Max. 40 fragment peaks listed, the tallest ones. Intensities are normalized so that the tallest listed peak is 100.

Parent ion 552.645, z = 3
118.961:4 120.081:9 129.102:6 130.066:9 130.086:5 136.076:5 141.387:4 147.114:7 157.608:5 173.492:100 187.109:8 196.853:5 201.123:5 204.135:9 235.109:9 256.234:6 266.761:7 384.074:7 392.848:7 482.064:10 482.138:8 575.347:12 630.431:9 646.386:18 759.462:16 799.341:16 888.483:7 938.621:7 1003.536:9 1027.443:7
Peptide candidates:
1. QAVQILDELAEK[+58.0055]LK | 40%
2. none of these | 60%
Observed mass: 1654.913 Da
Peak identities:
* 147.114 = y1
* 575.347 = y4
* 646.386 = y5
* 759.462 = y6
* 1003.536 = y8
* 129.102 = y1-H2O
* 130.086 = y1-NH3

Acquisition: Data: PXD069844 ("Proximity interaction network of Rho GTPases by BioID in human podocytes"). The sample under study is from Homo sapiens. BioID proximity labelling in immortalized human podocytes with BirA-tagged RhoA, Rac1 and Cdc42 baits. Baits cover wild-type, nucleotide-free and constitutively active forms to map interactors of each nucleotide state. The sample: material: immortalized podocytes, streptavidin pulldown; treatment: BioID bait Rac1; genotype: wild type. The peptides come from proteins digested with trypsin. These spectra were measured on Orbitrap Fusion.